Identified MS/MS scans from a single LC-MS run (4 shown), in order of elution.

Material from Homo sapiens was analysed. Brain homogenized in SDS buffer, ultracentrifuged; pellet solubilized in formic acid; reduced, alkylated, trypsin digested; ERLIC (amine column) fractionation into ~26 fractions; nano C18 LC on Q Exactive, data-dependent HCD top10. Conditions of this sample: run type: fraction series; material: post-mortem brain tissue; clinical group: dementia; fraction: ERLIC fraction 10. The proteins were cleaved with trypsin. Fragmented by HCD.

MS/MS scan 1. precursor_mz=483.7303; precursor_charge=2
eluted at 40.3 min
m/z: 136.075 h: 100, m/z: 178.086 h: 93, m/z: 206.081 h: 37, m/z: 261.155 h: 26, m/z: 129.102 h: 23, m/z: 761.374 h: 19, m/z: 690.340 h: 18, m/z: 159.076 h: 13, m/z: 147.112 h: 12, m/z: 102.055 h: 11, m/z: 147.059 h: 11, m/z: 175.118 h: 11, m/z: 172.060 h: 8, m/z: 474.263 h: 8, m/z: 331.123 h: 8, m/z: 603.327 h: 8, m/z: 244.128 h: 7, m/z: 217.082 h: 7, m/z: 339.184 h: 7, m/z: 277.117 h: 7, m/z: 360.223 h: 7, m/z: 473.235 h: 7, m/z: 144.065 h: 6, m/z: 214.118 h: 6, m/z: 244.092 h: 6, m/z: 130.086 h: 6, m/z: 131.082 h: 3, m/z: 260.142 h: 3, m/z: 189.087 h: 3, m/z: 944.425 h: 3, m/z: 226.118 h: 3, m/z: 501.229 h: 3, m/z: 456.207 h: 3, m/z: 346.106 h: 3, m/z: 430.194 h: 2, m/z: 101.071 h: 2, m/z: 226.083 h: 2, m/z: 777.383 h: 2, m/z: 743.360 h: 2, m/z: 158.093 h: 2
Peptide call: [Acetyl]-YASENVNK
Conf.: confident, 99%
Elemental formula: C41H63N11O16
Error: +0.6 ppm
Observed mass: 965.446 Da
Peaks accounted for:
102.06  Imm-E
129.10  y1-H2O
130.09  y1-NH3
131.08  int AS-CO
136.08  Imm-Y
147.11  y1
159.08  int AS
178.09  a1
189.09  int SE-CO
206.08  b1
214.12  int NV
217.08  int SE
226.08  int EN-H2O
244.09  int EN
244.13  y2-NH3
261.16  y2
277.12  b2
331.12  int SEN
360.22  y3
430.19  int SENV
474.26  y4
690.34  y6
743.36  y7-H2O
761.37  y7

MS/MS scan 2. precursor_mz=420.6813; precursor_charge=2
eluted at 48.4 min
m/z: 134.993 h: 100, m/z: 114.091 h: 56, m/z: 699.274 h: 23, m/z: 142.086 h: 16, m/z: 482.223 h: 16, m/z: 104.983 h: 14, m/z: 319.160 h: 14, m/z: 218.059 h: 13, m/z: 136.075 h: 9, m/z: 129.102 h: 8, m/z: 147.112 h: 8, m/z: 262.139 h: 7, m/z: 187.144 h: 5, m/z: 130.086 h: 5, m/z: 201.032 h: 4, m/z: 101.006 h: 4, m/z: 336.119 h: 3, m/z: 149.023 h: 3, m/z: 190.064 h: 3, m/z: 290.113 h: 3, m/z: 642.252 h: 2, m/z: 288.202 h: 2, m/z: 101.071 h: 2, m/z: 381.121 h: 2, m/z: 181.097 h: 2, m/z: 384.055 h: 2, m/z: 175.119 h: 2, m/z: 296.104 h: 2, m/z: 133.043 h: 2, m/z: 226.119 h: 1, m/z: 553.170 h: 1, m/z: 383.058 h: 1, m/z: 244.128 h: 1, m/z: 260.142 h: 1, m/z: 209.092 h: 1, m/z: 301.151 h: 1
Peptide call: [Acetyl]-VGC[Carbamidomethyl]YGDK
Conf.: confident, 99%
Elemental formula: C35H53N9O13S
Error: -0.4 ppm
Protein: Versican core protein (VCAN, P13611)
Protein's organism: Homo sapiens
Observed mass: 839.348 Da
Peaks accounted for:
114.09  a1
129.10  y1-H2O
130.09  y1-NH3
133.04  Imm-C(cam)
136.08  Imm-Y
142.09  b1
147.11  y1
181.10  b2-H2O
190.06  int GC[Carbamidomethyl]-CO
218.06  int GC[Carbamidomethyl]
244.13  y2-H2O
262.14  y2
301.15  y3-H2O
319.16  y3
336.12  int YGD
381.12  int GC[Carbamidomethyl]Y
482.22  y4
642.25  y5
699.27  y6

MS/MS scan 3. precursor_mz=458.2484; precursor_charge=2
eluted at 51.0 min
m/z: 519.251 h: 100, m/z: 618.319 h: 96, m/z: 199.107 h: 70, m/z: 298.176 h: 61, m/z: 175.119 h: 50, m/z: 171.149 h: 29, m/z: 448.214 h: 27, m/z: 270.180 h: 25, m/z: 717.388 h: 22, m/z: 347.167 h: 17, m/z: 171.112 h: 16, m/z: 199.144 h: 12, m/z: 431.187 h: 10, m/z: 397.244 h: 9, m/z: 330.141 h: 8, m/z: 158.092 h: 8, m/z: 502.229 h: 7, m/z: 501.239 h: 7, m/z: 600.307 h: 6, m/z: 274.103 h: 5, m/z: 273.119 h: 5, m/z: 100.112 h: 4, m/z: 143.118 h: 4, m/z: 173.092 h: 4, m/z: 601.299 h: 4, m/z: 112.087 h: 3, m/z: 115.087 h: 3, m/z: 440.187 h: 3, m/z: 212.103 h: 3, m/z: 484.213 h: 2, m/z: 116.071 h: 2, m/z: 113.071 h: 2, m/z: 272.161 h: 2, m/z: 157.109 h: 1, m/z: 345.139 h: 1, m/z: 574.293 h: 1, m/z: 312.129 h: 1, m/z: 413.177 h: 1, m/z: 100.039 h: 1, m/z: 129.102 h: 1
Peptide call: [Acetyl]-GVVVATGDR
Conf.: confident, 99%
Elemental formula: C38H66N12O14
Error: +0.1 ppm
Protein: Sodium/potassium-transporting ATPase subunit alpha-3 (ATP1A3, P13637)
Protein's organism: Homo sapiens
Observed mass: 914.482 Da
Peaks accounted for:
100.04  b1
112.09  Imm-R-NH3
157.11  y1-H2O
158.09  y1-NH3
171.11  a2
171.15  int VV-CO
173.09  int AT
175.12  y1
199.11  b2
199.14  int VV
270.18  a3
272.16  int VAT
273.12  y2-NH3
274.10  int TGD
298.18  b3
330.14  y3-NH3
345.14  int ATGD
347.17  y3
397.24  b4
431.19  y4-NH3
448.21  y4
501.24  y5-H2O
502.23  y5-NH3
519.25  y5
600.31  y6-H2O
618.32  y6
717.39  y7

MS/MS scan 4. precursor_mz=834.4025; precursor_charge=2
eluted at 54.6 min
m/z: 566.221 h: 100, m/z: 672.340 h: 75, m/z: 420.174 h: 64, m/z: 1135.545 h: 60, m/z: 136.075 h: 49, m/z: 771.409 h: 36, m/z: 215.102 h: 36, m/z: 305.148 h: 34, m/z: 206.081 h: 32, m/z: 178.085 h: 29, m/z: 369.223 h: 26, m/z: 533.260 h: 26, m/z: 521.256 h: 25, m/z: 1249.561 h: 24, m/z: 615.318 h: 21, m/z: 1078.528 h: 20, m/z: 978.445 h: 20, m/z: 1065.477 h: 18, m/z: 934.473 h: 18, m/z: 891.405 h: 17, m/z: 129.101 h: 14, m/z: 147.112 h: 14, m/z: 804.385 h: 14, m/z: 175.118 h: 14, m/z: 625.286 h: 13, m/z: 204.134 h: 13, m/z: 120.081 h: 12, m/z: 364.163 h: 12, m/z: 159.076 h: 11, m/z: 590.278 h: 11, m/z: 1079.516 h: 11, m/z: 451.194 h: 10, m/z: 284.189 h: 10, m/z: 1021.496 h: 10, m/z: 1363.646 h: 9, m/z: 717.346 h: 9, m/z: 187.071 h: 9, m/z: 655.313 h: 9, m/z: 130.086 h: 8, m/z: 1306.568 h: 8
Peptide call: [Acetyl]-YVDLGGSYVGPTQNR
Conf.: confident, 99%
Elemental formula: C73H110N20O25
Error: -2.8 ppm
Protein: Amine oxidase [flavin-containing] B (MAOB, P27338)
Protein's organism: Homo sapiens
Observed mass: 1666.790 Da
Peaks accounted for:
136.08  Imm-Y
175.12  y1
178.09  a1
206.08  b1
215.10  int VD
305.15  b2
420.17  b3
533.26  b4
590.28  b5
615.32  y5
655.31  y6-NH3
672.34  y6
771.41  y7
934.47  y8
978.45  b9-H2O
1021.50  y9
1078.53  y10
1135.55  y11
1363.65  y13